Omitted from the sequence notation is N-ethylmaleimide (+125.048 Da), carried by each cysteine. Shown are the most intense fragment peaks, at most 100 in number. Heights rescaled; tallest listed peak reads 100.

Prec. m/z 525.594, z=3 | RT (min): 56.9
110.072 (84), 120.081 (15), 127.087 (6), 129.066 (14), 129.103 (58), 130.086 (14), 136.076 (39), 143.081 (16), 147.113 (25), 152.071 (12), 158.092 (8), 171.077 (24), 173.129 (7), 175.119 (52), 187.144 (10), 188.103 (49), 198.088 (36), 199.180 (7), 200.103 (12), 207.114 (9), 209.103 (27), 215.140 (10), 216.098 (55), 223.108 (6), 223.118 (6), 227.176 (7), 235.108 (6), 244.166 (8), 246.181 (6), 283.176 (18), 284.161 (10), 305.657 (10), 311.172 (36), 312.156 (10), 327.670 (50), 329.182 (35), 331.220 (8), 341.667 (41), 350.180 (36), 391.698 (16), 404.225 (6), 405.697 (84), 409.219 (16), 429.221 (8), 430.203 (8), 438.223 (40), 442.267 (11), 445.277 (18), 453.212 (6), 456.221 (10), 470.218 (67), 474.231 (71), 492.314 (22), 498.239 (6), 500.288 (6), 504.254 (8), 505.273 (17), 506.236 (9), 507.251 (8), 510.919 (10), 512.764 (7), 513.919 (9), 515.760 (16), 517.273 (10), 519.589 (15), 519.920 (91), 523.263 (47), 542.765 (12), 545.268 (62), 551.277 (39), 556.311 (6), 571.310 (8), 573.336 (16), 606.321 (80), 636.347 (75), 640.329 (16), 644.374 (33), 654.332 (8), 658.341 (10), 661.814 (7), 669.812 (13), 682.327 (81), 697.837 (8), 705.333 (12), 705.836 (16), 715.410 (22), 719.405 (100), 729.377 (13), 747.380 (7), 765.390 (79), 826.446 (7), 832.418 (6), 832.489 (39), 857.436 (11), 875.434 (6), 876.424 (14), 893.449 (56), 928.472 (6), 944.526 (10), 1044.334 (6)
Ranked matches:
* TRTDAHQELNSFR [99%]
PTMs: none; Formula: C65H103N23O23; Calculated monoisotopic mass: 1573.7597 Da; Bond coverage: 8 of 12; Observed mass: 1573.760 Da
Explained peaks:
519.920 precursor-NH3^3+
110.072 Imm-H
405.697 b7^2+
682.327 b6
765.390 y6
636.347 y5
474.231 b4
470.218 b8^2+
545.268 b5
893.449 y7
175.119 y1
523.263 y4
341.667 b6^2+
438.223 y7-H2O^2+
551.277 y9^2+
209.103 int. AH
409.219 y3
515.760 y8^2+
120.081 Imm-F
519.589 precursor-H2O^3+
876.424 y7-NH3
542.765 y9-NH3^2+
456.221 b4-H2O
517.273 a5
506.236 y4-NH3
207.114 int. SF-CO
158.092 y1-NH3
654.332 a6
747.380 y6-H2O
875.434 y7-H2O
235.108 int. SF
Probably mixed in: KAELESAQAAQAQVK [z=3] - y1 147.113, y2 246.181, b3 329.182, b4 442.267, y4 445.277, b5 571.310, y5 573.336, y6 644.374, b6 658.341, y7 715.410, b7 729.377, b8 857.436, b9 928.472

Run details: The sample comes from Drosophila melanogaster. Sample details: strain: S2R+; material: cells; genotype: control knockdown (lacZ dsRNA). Peptides were generated by digestion with trypsin. Peptides were fragmented with HCD and the spectra were recorded on Q Exactive Plus.